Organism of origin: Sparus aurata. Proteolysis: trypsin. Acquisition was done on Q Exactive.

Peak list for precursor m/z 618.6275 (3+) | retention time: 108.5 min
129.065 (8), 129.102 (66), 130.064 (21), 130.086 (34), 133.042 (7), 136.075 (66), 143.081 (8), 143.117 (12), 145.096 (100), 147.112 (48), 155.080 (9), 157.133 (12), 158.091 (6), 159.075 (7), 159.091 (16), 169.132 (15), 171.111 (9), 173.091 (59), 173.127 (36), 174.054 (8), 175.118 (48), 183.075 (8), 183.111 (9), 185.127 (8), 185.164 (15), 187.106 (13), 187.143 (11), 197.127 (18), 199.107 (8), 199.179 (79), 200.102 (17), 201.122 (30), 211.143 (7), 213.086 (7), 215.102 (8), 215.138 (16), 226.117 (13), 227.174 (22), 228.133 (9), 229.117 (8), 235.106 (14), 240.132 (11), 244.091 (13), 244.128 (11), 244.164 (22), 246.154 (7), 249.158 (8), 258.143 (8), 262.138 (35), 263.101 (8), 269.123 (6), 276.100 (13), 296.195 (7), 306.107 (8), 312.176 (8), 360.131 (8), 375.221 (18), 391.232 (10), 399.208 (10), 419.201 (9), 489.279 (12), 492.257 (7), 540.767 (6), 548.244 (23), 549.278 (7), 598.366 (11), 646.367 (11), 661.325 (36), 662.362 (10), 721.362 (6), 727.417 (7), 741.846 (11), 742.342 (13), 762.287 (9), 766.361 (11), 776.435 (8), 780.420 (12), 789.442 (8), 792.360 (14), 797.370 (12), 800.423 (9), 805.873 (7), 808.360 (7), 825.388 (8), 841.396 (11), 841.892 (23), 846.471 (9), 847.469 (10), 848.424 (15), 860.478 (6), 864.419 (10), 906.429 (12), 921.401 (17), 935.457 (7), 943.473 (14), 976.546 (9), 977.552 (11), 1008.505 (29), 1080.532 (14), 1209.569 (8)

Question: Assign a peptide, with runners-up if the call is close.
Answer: TAAQC(+57.02)LEHYEYLLDK 99%

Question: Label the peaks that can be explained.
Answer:
129.102 y1-H2O
130.086 y1-NH3
133.042 C(cam) immonium
136.075 Y immonium
145.096 a2
147.112 y1
155.080 b2-H2O
173.091 b2
226.117 b3-H2O
244.128 b3
262.138 y2
360.131 internal AQC(+57.02)
375.221 y3
540.767 y8(2+)
741.846 y11(2+)
742.342 y11(2+) isotope
805.873 y12(2+)
841.396 y13(2+)
943.473 y7
1080.532 y8
1209.569 y9
Likely interfering peptide: RFDEIMEASDGIM(+15.99)VAR, charge 3, m/z 619.30; its peaks: y1 175.118, y2 246.154, b3 419.201, y4 492.257, b4 548.244, b5 661.325, y6 662.362, y8 864.419, y9 935.457